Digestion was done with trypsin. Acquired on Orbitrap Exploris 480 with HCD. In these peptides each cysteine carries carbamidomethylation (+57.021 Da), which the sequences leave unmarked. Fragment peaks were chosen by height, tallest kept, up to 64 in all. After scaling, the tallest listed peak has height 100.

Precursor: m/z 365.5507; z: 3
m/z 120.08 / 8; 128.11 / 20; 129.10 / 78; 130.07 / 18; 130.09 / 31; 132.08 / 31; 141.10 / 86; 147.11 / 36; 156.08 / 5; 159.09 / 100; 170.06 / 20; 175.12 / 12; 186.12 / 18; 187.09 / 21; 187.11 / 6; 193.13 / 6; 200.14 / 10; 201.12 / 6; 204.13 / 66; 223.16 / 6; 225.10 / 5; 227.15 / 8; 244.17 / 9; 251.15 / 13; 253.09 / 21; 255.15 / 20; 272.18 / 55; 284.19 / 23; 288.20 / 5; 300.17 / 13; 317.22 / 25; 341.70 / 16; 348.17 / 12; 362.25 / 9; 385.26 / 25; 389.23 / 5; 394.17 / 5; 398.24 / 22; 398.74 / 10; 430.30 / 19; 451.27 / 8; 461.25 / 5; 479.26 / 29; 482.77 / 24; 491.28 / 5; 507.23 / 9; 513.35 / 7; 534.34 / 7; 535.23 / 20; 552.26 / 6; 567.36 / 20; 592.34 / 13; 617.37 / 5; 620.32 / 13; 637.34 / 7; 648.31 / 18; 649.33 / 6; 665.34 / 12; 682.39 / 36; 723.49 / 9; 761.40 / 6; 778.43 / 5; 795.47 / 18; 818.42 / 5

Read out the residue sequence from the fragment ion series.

The neutral mass calculated from the precursor m/z 365.5507 and charge 3+ is 1093.630 Da.

The y series goes from the C-terminus, and its starting value is water plus a proton (19.018):
y1 147.11: +128.09 = K
y2 204.13: +57.02 = G
y3 317.22: +113.09 = L/I
y4 430.30: +113.08 = L/I
y5 567.36: +137.06 = H
y6 682.39: +115.03 = D
y7 795.47: +113.08 = L/I
From the last y ion to the whole peptide (MH+): 299.17 = a gap that fits L/I + W (order open)

Beginning at a proton (1.007), read the b ions from the N-terminus:
b2 300.17: +299.16 = a gap that fits L/I + W (order open)
b(n) 665.34: +365.17 = an unassigned stretch
b(n) 778.43: +113.09 = L/I
Last b ion to whole peptide (MH+, less water): 298.20 = an unassigned stretch

These singly charged ions give only part of the sequence: [299.16 Da]LDHLLGK. Mass does not tell L from I, so L stands for either.

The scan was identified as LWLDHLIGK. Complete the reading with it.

299.16 Da is LW, whose residues add up to 299.163.
Peptide mass: 1093.628 Da (calculated).

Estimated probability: 0.99
Labelled peaks: immonium W (159.09), y1-18 (129.10), y2 (204.13), a2 (272.18), y6 (682.39), y1 (147.11), y1-17 (130.09), int. LDHL (479.26), y3 (317.22), a3 (385.26), y8-17^2 (482.77), y5^2 (284.19), y7^2 (398.24), int. DH (253.09), y5 (567.36), y4 (430.30), y7 (795.47), y2-18 (186.12), y6^2 (341.70), b2 (300.17), int. HL (251.15), b5 (665.34), a5 (637.34), int. HL-28 (223.16), y2-17 (187.11), int. WLDH (552.26), int. DH-28 (225.10), y8^2 (491.28), y7-18^2 (389.23), b6 (778.43)